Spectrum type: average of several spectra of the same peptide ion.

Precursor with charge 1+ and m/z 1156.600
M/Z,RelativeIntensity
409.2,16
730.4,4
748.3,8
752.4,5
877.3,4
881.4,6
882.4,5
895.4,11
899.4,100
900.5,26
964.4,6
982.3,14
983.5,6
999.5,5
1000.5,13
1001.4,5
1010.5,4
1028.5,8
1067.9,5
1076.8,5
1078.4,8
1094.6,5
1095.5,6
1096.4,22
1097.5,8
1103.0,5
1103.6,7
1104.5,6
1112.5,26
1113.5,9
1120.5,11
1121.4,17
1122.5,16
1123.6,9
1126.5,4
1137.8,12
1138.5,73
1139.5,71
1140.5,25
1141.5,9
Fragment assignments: 409.2: y3+ | 899.4: y7+ | 1028.5: y8+ | 748.3: b6+ | 895.4: b7+ | 982.3: b8+ | 730.4: b6-H2O+ | 964.4: b8-H2O+ | 1138.5: precursor-H2O+ | 900.5: y7+ isotope
First choice: KEFTLEFSR
ID confidence: 0.99
PTMs: none; Elemental formula: C53H81N13O16; Cleavages seen: 5 of 8; Order taken from the database: F3-E6

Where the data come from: Organism(s): Rattus norvegicus. Fragmentation method: CID. Low-resolution MS/MS; allow 0.5 m/z on fragment masses.